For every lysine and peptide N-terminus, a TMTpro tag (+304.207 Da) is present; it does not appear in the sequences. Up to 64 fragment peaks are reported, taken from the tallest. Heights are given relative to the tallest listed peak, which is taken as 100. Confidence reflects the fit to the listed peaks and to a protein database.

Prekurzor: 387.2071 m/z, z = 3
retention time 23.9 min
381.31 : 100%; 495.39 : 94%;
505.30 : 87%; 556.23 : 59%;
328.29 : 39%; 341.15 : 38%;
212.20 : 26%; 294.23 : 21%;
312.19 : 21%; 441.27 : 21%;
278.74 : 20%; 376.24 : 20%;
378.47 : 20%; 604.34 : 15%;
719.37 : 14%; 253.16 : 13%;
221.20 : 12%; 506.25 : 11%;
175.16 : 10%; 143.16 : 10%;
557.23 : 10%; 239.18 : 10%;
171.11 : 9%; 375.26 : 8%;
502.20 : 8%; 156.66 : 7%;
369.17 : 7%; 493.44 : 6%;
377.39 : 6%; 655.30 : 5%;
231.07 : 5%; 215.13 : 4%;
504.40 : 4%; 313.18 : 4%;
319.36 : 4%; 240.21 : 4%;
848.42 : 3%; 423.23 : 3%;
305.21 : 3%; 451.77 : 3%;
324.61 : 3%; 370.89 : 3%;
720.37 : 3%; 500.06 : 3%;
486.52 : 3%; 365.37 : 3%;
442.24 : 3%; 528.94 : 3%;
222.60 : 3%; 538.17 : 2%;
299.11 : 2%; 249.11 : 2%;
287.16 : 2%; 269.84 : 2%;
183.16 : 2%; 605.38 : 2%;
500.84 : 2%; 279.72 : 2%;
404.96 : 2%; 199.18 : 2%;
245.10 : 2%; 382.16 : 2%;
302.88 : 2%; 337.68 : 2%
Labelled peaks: 175.16: y1 +R, 312.19: y2 +H, 441.27: y3 +E, 221.20: y3^2+, 556.23: y4 +D, 278.74: y4^2+, 655.30: y5 +V, 328.29: y5^2+, 376.24: b1 +A, 505.30: b2 +E, 253.16: b2^2+, 604.34: b3 +V, 719.37: b4 +D, 848.42: b5 +E, 493.44: b6^2+ +H, 294.23: y2-18, 423.23: y3-18, 381.31: prec-18^3+, 377.39: b1 13C, 442.24: y3 13C, 506.25: b2 13C, 557.23: y4 13C, 605.38: b3 13C, 720.37: b4 13C
Likeliest peptide: AEVDEHR (99%)
Calculated monoisotopic mass: 1158.5954 Da
Share of listed intensity explained: 61%
Bonds covered: 6 of 6
Protein: Pescadillo homolog (CG4364, Q9VL96)
Species: Drosophila melanogaster
Precursor neutral mass: 1158.599 Da
Order not shown by the fragments: none

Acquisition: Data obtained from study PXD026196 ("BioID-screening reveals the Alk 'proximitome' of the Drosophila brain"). The analysed material came from Drosophila melanogaster. Conditions of this sample: material: larval brain; extract: streptavidin pull-down of biotinylated proteins. Proteolytic enzyme: trypsin. Recorded with CID fragmentation (instrument: Orbitrap Fusion Lumos). Fragment masses are of low resolution, good to about 0.5 m/z.